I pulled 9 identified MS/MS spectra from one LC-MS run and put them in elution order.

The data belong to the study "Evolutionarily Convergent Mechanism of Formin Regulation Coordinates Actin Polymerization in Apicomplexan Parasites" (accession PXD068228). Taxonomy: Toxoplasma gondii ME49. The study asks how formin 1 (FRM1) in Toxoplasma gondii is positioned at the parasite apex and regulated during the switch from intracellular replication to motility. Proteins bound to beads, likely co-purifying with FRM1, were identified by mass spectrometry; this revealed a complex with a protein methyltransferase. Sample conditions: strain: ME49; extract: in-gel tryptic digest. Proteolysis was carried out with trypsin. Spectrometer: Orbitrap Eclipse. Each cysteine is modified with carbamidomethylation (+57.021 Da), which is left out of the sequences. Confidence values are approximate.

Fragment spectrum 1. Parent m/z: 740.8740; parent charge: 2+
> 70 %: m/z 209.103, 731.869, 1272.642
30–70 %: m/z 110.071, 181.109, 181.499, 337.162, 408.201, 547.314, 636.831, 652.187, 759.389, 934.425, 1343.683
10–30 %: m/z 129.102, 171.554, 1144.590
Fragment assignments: 547.31 -> y_5; 759.39 -> y_7 +PD; 1144.59 -> y_11; 1272.64 -> y_13 +GA; 636.83 -> y_13^2; 1343.68 -> y_14 +A; 209.10 -> b_2 +HA; 337.16 -> b_4 +GA; 408.20 -> b_5 +A; 934.43 -> b_10; 129.10 -> y_1-18; 181.11 -> a_2; 731.87 -> prec-18^2; 110.07 -> imm(H)
Potential peptides:
* HAGAAGEKPDASLEK: 90%
Chemical formula: C62H101N19O23 | Theoretical neutral mass: 1479.7318 Da | Share of listed intensity explained: 88% | Cleavages seen: 6 of 14

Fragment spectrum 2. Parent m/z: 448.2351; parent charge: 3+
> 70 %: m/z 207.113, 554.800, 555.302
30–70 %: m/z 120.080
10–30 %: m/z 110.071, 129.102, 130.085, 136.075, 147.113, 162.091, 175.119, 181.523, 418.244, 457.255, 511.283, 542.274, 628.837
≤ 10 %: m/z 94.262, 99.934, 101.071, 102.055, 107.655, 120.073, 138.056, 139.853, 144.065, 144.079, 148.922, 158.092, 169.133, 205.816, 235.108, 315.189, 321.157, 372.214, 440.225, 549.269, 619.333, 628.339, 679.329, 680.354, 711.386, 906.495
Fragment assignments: 175.12 -> y_1 +R; 511.28 -> y_10^2; 554.80 -> y_11^2 +S; 628.34 -> y_12^2 +F; 235.11 -> b_2 +SF; 549.27 -> b_11^2; 158.09 -> y_1-17; 619.33 -> y_12-18^2; 207.11 -> a_2; 101.07 -> imm(Q); 110.07 -> imm(H); 120.08 -> imm(F); 555.30 -> y_11^2 isotope
Potential peptides:
* SFSGPHAVSVQAR: 90%
Chemical formula: C58H91N19O18 | Theoretical neutral mass: 1341.6789 Da | Share of listed intensity explained: 58% | Cleavages seen: 5 of 12

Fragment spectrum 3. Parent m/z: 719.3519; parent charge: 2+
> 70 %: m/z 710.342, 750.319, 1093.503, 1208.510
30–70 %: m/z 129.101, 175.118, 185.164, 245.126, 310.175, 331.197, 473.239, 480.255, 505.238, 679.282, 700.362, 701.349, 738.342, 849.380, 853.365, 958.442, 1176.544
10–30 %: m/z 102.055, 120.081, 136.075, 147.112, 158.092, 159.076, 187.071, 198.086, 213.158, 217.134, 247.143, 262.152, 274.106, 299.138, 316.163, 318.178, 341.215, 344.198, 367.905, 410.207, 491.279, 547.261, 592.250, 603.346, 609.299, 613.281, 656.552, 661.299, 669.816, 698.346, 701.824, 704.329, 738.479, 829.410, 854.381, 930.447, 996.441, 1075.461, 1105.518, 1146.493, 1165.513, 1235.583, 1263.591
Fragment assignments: 175.12 -> y_1 +R; 262.15 -> y_2 +S; 480.26 -> y_4 +FA; 609.30 -> y_5 +E; 738.34 -> y_6 +E; 853.37 -> y_7 +D; 505.24 -> y_8^2 +R; 613.28 -> y_10^2 +SE; 669.82 -> y_11^2 +L; 213.16 -> b_2 +VL; 700.36 -> b_6; 829.41 -> b_7 +E; 958.44 -> b_8 +E; 1105.52 -> b_9 +F; 1176.54 -> b_10 +A; 1263.59 -> b_11 +S; 158.09 -> y_1-17; 245.13 -> y_2-17; 316.16 -> y_3-17; 1208.51 -> y_10-17; 661.30 -> y_11-17^2; 185.16 -> a_2; 930.45 -> a_8; 1235.58 -> a_11; 710.34 -> prec-18^2; 159.08 -> int(AS); 102.06 -> imm(E); 120.08 -> imm(F)
Potential peptides:
* VLSERDEEFASR: 99%
Chemical formula: C60H96N18O23 | Theoretical neutral mass: 1436.6896 Da | Share of listed intensity explained: 51% | Cleavages seen: 10 of 11

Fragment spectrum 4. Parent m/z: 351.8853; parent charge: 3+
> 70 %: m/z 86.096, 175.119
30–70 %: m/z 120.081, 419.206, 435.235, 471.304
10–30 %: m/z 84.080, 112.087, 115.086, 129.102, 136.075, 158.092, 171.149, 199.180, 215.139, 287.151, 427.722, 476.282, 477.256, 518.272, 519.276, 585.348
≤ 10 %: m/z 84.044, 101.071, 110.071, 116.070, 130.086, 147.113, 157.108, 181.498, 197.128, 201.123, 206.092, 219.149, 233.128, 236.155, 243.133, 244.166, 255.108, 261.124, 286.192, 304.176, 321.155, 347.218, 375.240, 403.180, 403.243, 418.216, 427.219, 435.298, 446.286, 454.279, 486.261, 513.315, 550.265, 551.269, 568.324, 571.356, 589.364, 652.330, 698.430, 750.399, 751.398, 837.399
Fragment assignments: 175.12 -> y_1 +R; 471.30 -> y_4 +PAK; 236.16 -> y_4^2; 585.35 -> y_5 +N; 698.43 -> y_6 +L; 157.11 -> y_1-18; 158.09 -> y_1-17; 286.19 -> y_2-17; 454.28 -> y_4-17; 568.32 -> y_5-17; 199.18 -> a_2; 84.04 -> imm(E-18); 84.08 -> imm(K-17); 86.10 -> imm(L/I); 112.09 -> imm(R-17)
Potential peptides:
* LLELNPAKR: 98%
Chemical formula: C47H84N14O13 | Theoretical neutral mass: 1052.6342 Da | Share of listed intensity explained: 36% | Cleavages seen: 4 of 8

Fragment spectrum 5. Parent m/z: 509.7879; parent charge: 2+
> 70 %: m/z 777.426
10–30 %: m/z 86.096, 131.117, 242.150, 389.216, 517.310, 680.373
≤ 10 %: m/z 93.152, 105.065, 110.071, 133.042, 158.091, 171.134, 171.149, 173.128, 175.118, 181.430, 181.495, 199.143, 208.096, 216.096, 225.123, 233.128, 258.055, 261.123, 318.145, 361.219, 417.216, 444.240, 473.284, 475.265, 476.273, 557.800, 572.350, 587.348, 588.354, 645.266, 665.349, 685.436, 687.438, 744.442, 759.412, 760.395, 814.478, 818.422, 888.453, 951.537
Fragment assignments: 175.12 -> y_1 +R; 361.22 -> y_3 +SV; 517.31 -> y_5 +GV; 680.37 -> y_6 +Y; 777.43 -> y_7 +P; 389.22 -> y_7^2; 242.15 -> b_2 +LQ; 158.09 -> y_1-17; 759.41 -> y_7-18; 760.40 -> y_7-17; 888.45 -> y_8-17; 444.24 -> y_8-18^2; 225.12 -> b_2-17; 233.13 -> int(PY-28); 261.12 -> int(PY); 318.15 -> int(PYG); 417.22 -> int(PYGV); 86.10 -> imm(L/I)
Potential peptides:
* LQPYGVSVR: 99%
Chemical formula: C46H75N13O13 | Theoretical neutral mass: 1017.5607 Da | Share of listed intensity explained: 65% | Cleavages seen: 5 of 8

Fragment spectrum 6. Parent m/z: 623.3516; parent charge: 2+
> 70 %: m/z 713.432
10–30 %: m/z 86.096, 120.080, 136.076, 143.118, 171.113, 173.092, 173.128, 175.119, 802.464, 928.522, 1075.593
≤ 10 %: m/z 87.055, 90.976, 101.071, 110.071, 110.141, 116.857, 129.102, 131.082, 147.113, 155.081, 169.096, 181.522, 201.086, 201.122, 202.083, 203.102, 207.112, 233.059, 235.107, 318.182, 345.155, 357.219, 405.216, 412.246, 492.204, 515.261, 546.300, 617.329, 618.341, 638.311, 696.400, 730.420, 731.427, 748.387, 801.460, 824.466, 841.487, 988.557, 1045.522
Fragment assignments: 175.12 -> y_1 +R; 713.43 -> y_7; 357.22 -> y_7^2; 841.49 -> y_8 +Q; 928.52 -> y_9 +S; 1075.59 -> y_10 +F; 171.11 -> b_2 +AV; 318.18 -> b_3 +F; 405.22 -> b_4 +S; 696.40 -> y_7-17; 824.47 -> y_8-17; 412.25 -> y_8-18^2; 515.26 -> b_5-18; 143.12 -> a_2; 169.10 -> int(PA); 173.13 -> int(SL-28); 201.12 -> int(SL); 207.11 -> int(FS-28); 235.11 -> int(FS); 86.10 -> imm(L/I); 101.07 -> imm(Q); 120.08 -> imm(F)
Potential peptides:
* AVFSQPAVASLR: 90%
Chemical formula: C56H92N16O16 | Theoretical neutral mass: 1244.6877 Da | Share of listed intensity explained: 64% | Cleavages seen: 5 of 11

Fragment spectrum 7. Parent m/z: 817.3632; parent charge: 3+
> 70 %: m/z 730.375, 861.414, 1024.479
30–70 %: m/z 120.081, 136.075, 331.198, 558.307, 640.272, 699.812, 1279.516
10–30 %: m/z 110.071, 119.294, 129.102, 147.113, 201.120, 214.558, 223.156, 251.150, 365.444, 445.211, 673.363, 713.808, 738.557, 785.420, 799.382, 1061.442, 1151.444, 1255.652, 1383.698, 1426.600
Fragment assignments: 147.11 -> y_1 +K; 331.20 -> y_3 +PS; 730.38 -> y_7; 861.41 -> y_8 +M; 1024.48 -> y_9 +Y; 640.27 -> b_10^2; 1426.60 -> b_11 +F; 713.81 -> b_11^2; 129.10 -> y_1-18; 120.08 -> imm(F); 136.08 -> imm(Y)
Potential peptides:
* KFKEEEEEDDFYMGDLNPSK: 90%
Chemical formula: C107H156N24O40S | Theoretical neutral mass: 2449.0631 Da | Share of listed intensity explained: 56% | Cleavages seen: 6 of 19

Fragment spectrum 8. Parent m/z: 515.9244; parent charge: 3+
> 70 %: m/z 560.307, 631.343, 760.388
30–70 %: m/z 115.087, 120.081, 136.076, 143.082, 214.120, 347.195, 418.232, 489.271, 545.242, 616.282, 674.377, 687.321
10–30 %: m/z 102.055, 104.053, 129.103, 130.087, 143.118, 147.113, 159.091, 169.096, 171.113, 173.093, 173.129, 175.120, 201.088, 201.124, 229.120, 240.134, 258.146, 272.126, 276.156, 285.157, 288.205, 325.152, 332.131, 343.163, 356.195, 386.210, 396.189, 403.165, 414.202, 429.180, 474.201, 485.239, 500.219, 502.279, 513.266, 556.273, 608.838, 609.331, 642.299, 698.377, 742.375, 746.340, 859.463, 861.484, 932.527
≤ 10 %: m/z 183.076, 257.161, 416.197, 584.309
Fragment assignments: 147.11 -> y_1 +K; 276.16 -> y_2 +E; 347.20 -> y_3 +A; 418.23 -> y_4 +A; 489.27 -> y_5 +A; 560.31 -> y_6 +A; 631.34 -> y_7 +A; 760.39 -> y_8 +E; 859.46 -> y_9 +V; 143.08 -> b_2 +AA; 403.17 -> b_4 +ME; 474.20 -> b_5 +A; 545.24 -> b_6 +A; 616.28 -> b_7 +A; 687.32 -> b_8 +A; 129.10 -> y_1-18; 130.09 -> y_1-17; 258.15 -> y_2-18; 742.38 -> y_8-18; 115.09 -> a_2; 143.12 -> int(AV-28); 171.11 -> int(AV); 173.09 -> int(EA-28); 183.08 -> int(EA-18); 201.09 -> int(EA); 201.12 -> int(VE-28); 214.12 -> int(AAA); 229.12 -> int(VE); 272.13 -> int(EAA); 285.16 -> int(AAAA); 332.13 -> int(AME); 343.16 -> int(EAAA); 102.06 -> imm(E); 104.05 -> imm(M)
Potential peptides:
* AAMEAAAAVEAAAAAEK: 99%
Chemical formula: C64H108N18O24S | Theoretical neutral mass: 1544.7505 Da | Share of listed intensity explained: 66% | Cleavages seen: 14 of 16

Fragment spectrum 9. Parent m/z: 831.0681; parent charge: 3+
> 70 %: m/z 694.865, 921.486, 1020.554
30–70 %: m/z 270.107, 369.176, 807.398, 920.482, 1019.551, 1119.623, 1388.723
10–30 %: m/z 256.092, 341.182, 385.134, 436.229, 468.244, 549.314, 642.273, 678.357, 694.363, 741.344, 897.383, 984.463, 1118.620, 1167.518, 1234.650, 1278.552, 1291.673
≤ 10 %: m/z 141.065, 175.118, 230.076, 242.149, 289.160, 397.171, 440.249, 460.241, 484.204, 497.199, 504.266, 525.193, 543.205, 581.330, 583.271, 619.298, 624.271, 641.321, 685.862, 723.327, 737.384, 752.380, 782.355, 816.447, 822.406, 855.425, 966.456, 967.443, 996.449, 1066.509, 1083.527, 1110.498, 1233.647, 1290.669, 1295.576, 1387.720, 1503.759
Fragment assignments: 504.27 -> y_4; 619.30 -> y_5 +D; 782.36 -> y_6 +Y; 897.38 -> y_7 +D; 996.45 -> y_8 +V; 1110.50 -> y_9 +N; 1167.52 -> y_10 +G; 1295.58 -> y_11 +Q; 242.15 -> b_2 +QL; 641.32 -> b_6; 984.46 -> b_9 +IDD; 1083.53 -> b_10 +V; 1278.55 -> y_11-17; 397.17 -> b_4-17; 737.38 -> b_7-17; 966.46 -> b_9-18; 967.44 -> b_9-17; 1066.51 -> b_10-17
Potential peptides:
* QLGDINIDDVLQGNVDYDDLEK: 90%
Chemical formula: C106H167N27O42 | Theoretical neutral mass: 2490.1762 Da | Share of listed intensity explained: 13% | Cleavages seen: 12 of 21
Likely co-fragmented peptide: GTDPGDVVIEELFNR [z=2] - 175.12 -> y_1; 289.16 -> y_2; 436.23 -> y_3; 543.21 -> b_6; 549.31 -> y_4; 642.27 -> b_7; 678.36 -> y_5; 741.34 -> b_8; 807.40 -> y_6; 920.48 -> y_7; 1019.55 -> y_8; 1118.62 -> y_9; 1233.65 -> y_10; 1290.67 -> y_11; 1387.72 -> y_12